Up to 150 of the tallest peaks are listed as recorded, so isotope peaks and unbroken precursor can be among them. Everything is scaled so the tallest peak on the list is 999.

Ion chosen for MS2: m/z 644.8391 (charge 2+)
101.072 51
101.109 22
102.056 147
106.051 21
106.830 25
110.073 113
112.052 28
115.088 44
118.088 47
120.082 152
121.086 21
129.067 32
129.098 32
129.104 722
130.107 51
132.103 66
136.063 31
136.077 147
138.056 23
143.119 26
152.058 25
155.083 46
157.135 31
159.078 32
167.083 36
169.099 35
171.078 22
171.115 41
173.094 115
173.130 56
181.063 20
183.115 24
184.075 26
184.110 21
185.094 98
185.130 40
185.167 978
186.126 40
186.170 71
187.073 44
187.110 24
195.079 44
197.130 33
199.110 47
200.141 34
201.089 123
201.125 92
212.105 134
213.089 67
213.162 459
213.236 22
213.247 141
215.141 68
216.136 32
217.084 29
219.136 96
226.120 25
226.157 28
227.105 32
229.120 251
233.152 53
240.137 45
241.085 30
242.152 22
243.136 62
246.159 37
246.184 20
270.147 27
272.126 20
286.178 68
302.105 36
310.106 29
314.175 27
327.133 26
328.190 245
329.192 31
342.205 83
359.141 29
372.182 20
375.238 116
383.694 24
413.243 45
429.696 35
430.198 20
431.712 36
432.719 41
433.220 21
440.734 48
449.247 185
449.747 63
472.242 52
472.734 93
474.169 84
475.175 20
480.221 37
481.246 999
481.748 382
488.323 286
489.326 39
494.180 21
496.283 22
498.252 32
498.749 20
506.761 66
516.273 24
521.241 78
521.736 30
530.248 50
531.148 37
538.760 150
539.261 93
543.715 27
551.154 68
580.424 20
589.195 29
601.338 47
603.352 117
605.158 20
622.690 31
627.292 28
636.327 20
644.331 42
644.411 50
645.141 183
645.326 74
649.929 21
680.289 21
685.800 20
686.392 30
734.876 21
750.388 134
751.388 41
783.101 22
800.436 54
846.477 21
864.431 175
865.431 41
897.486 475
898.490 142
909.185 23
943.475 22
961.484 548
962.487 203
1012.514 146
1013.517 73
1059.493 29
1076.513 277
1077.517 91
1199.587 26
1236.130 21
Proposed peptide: VLDPNM(+15.99)DLRTV, 0.99
Modifications: oxidation on M6; Elemental formula: C54H93N15O19S; Precursor mass error: +11.1 ppm; Intensity explained: 62%; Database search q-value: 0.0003; Observed mass: 1287.664 Da; Order taken from the database: V1-L2
Peaks accounted for: [(481.246, "y(8)(2+)"), (185.167, "a(2)"), (961.484, "y(8)"), (897.486, "y(8)-CH4SO"), (213.162, "b(2)"), (481.748, "y(8)(2+) iso1"), (488.323, "y(4)"), (1076.513, "y(9)"), (229.120, "internal-LD"), (328.190, "b(3)"), (962.487, "y(8) iso1"), (449.247, "y(8)-CH4SO(2+)"), (864.431, "y(7)"), (538.760, "y(9)(2+)"), (1012.514, "y(9)-CH4SO"), (898.490, "y(8)-CH4SO iso1"), (212.105, "internal-PN"), (750.388, "y(6)"), (603.352, "y(5)"), (375.238, "y(3)"), (185.094, "internal-DP-CO"), (219.136, "y(2)"), (539.261, "y(9)(2+) iso1"), (472.734, "y(8)-NH3(2+)"), (201.125, "y(2)-H2O"), (1077.517, "y(9) iso1"), (474.169, "internal-DPNM(+15.99)"), (1013.517, "y(9)-CH4SO iso1"), (186.170, "a(2) iso1"), (213.089, "internal-DP"), (506.761, "y(9)-CH4SO(2+)"), (449.747, "y(8)-CH4SO(2+) iso1"), (800.436, "y(7)-CH4SO"), (472.242, "y(8)-H2O(2+)"), (530.248, "y(9)-NH3(2+)"), (118.088, "y(1)"), (751.388, "y(6) iso1"), (865.431, "y(7) iso1"), (432.719, "y(7)(2+)"), (489.326, "y(4) iso1"), (329.192, "b(3) iso1"), (686.392, "y(6)-CH4SO"), (359.141, "internal-PNM(+15.99)"), (1059.493, "y(9)-NH3"), (327.133, "internal-DPN"), (943.475, "y(8)-H2O"), (433.220, "y(7)(2+) iso1"), (184.110, "internal-PN-CO"), (475.175, "internal-DPNM(+15.99) iso1"), (636.327, "precursor-NH3(2+)")]

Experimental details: The biological material was derived from Homo sapiens. Recorded for this sample: strain: HAP1; material: cultured cells; extract: HLA class I immunopeptides (W6/32 immunoprecipitation). Proteolytic digestion was not part of the sample preparation. Instrument: Q Exactive HF (fragmentation by HCD).